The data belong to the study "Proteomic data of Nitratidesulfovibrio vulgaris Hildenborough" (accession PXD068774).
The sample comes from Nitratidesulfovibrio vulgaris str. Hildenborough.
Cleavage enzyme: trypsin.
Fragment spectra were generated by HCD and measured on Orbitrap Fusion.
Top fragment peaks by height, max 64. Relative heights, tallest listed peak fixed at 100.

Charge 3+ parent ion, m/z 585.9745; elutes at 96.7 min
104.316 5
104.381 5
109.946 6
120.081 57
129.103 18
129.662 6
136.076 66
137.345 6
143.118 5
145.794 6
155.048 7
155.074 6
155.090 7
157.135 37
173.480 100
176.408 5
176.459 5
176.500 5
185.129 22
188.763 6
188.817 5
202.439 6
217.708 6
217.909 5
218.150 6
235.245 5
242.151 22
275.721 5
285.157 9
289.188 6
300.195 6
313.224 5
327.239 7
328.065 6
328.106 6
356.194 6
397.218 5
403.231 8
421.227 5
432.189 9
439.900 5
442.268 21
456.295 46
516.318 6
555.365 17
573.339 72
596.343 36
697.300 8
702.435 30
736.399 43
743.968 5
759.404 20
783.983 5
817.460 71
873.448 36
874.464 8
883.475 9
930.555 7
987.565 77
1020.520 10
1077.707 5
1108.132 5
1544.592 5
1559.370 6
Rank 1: KAIEPGYNFYGINAAK
Assignment confidence: 99%
Theoretical neutral mass: 1754.8992 Da
Matched intensity: 41%
Cleavages seen: 11 of 15
Source protein: Uncharacterized protein (DVU_0133, Q72FT0)
Residues: 179-194
Organism: Nitratidesulfovibrio vulgaris
Order taken from the database: K1-I3, P5-G6, A15-K16
Fragment assignments: {"y6+": 573.34, "imm Y": 136.08, "imm F": 120.08, "y7+": 736.40, "b6+": 596.34, "b8+": 873.45, "b4+": 442.27, "b7+": 759.40, "y1-H2O+": 129.10, "b9+": 1020.52, "internal-GIN": 285.16, "internal-PGYN": 432.19, "y8+": 883.48, "y4+": 403.23, "internal-GINA": 356.19, "y3+": 289.19, "y5+": 516.32, "y2+": 218.15, "b3+": 313.22}
Probably co-isolated: ALGLDFVPLAR/2 at m/z 586.35, with b2+ 185.13, b3+ 242.15, y4+ 456.30, y5+ 555.37, y6+ 702.44, y7+ 817.46, y9+ 987.57